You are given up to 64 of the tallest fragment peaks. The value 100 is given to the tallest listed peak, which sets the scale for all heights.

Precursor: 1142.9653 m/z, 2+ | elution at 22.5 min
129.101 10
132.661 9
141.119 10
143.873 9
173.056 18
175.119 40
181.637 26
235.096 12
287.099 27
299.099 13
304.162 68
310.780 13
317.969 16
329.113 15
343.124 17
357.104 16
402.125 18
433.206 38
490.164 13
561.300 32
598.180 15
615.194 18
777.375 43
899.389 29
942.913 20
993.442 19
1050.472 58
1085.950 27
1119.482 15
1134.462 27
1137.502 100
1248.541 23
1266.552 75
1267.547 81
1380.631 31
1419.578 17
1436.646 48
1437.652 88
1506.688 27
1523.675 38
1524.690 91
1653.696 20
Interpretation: DGNDSGSESGLESGSESEKEER
Probability correct: 99%
Molecular formula: C86H137N27O46
Intensity explained: 57%
Bonds covered: 14 of 21
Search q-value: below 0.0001
Observed mass: 2283.916 Da
Residues whose order the peaks leave open: D1-G2, S5-E8, G10-L11, S15-E16, S17-E18
Peak identities:
175.119,y1 +R
304.162,y2 +E
433.206,y3 +E
561.300,y4 +K
777.375,y6 +SE
993.442,y8 +SE
1050.472,y9 +G
1137.502,y10 +S
1266.552,y11 +E
1436.646,y13 +GL
1523.675,y14 +S
173.056,b2 +DG
287.099,b3 +N
402.125,b4 +D
1248.541,y11-H2O
1134.462,precursor-NH3++
1267.547,y11 M+1

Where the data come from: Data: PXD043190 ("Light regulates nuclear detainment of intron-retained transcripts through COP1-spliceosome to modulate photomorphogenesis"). The origin of the sample is Arabidopsis thaliana. Sample conditions: genotype: DCS1 overexpression (YFP tag); treatment: immunoprecipitation bait DCS1 (YFP tag). Proteins were subjected to digestion with trypsin. These are HCD spectra acquired on Orbitrap Fusion.